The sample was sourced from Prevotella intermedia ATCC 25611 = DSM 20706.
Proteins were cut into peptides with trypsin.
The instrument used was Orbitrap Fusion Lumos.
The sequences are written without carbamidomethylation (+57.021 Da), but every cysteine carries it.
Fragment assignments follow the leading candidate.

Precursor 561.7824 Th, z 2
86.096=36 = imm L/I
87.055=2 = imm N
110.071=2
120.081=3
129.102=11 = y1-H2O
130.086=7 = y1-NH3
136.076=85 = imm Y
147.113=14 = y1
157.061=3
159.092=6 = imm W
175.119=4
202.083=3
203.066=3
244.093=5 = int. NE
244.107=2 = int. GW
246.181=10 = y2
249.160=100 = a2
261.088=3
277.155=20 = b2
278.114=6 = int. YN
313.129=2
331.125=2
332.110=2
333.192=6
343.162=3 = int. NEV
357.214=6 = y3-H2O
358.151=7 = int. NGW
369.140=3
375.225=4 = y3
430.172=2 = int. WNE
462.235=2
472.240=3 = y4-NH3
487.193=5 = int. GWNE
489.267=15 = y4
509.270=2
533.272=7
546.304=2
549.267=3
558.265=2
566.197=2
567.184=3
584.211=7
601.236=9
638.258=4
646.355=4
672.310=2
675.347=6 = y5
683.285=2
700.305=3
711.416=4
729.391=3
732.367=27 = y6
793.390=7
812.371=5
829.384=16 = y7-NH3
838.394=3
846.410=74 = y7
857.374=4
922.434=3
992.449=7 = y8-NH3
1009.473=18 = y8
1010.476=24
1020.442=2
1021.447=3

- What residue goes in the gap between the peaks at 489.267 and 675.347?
  The distance between the peaks is 186.080, which fits the residue mass of tryptophan (W), 186.079.

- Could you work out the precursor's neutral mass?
  It comes to 1121.550 Da, via (m/z − 1.00728) × 2.

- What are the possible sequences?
  LYNGWNEVK (prob. 0.99)